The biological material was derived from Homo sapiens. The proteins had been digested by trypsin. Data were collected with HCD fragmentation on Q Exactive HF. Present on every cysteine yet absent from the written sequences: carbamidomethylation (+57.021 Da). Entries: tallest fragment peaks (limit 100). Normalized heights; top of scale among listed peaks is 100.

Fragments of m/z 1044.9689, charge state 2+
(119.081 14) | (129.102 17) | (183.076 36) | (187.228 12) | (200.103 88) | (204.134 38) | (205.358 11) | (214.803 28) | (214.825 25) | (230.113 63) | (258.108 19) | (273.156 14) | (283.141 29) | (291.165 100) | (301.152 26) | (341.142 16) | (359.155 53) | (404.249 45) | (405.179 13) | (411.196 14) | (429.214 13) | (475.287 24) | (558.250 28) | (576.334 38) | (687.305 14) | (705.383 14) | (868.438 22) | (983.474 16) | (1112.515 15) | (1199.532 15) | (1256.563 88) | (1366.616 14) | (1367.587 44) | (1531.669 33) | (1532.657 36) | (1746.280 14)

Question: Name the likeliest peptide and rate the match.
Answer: AQTQEFQGSEDYETALSGK (confidence 99%)

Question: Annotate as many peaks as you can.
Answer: 204.13 (y2); 291.17 (y3); 404.25 (y4); 475.29 (y5); 576.33 (y6); 705.38 (y7); 868.44 (y8); 983.47 (y9); 1112.52 (y10); 1199.53 (y11); 1256.56 (y12); 1531.67 (y14); 200.10 (b2); 301.15 (b3); 429.21 (b4); 558.25 (b5); 129.10 (y1-H2O); 1366.62 (y13-H2O); 1367.59 (y13-NH3); 183.08 (b2-NH3); 283.14 (b3-H2O); 411.20 (b4-H2O); 687.31 (b6-H2O); 273.16 (a3); 230.11 (internal QT); 258.11 (internal QE); 359.16 (internal TQE); 405.18 (internal QEF)

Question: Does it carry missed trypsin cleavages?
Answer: Zero missed sites.